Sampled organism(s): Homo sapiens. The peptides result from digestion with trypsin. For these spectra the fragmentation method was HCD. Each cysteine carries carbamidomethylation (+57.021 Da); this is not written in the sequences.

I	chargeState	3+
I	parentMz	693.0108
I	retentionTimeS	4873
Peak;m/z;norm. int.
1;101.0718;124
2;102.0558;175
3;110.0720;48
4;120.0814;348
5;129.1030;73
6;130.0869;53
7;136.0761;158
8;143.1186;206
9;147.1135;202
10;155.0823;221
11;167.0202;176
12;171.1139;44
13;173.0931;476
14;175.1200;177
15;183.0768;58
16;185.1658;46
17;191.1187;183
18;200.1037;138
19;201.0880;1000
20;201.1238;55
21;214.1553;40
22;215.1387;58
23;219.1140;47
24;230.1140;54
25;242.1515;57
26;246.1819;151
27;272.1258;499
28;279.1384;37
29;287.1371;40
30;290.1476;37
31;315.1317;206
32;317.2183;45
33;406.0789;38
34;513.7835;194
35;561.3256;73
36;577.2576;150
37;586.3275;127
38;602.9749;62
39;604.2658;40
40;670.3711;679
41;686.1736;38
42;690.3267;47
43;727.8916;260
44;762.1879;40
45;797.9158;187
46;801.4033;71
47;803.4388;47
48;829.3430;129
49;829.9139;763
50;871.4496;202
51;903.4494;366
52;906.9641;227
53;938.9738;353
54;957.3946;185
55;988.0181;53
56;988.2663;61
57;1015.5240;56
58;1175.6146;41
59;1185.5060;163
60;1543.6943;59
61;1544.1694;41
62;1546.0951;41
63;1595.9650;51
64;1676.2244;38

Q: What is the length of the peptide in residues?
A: Residues: 20.

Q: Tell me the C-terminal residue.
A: The residue is lysine (K).

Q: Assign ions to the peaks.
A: 147.1135 y1 +K, 246.1819 y2 +V, 317.2183 y3 +A, 586.3275 y11++, 670.3711 y13++ +PA, 727.8916 y14++ +D, 801.4033 y15++ +M[Oxidation], 829.9139 y16++ +G, 903.4494 y17++ +F, 938.9738 y18++ +A, 201.0880 b2 +AE, 272.1258 b3 +A, 129.1030 y1-H2O, 130.0869 y1-NH3, 797.9158 y16-CH4SO++, 871.4496 y17-CH4SO++, 906.9641 y18-CH4SO++, 183.0768 b2-H2O, 173.0931 a2, 143.1186 int. VA-CO, 171.1139 int. VA, 191.1187 int. AF-CO, 200.1037 int. QA, 201.1238 int. TV, 219.1140 int. AF, 287.1371 int. QAS, 315.1317 int. DQA, 101.0718 imm Q, 102.0558 imm E, 120.0814 imm F

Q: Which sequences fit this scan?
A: AEAFGM[Oxidation]DPARPDQASTVAVK, very high, 99%

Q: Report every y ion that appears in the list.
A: y1, y2, y3, y11, y13, y14, y15, y16, y17 and y18.

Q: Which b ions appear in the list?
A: b2 and b3.

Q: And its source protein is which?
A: Fibroblast growth factor receptor 4 (FGFR4, P22455), residues 484 to 503.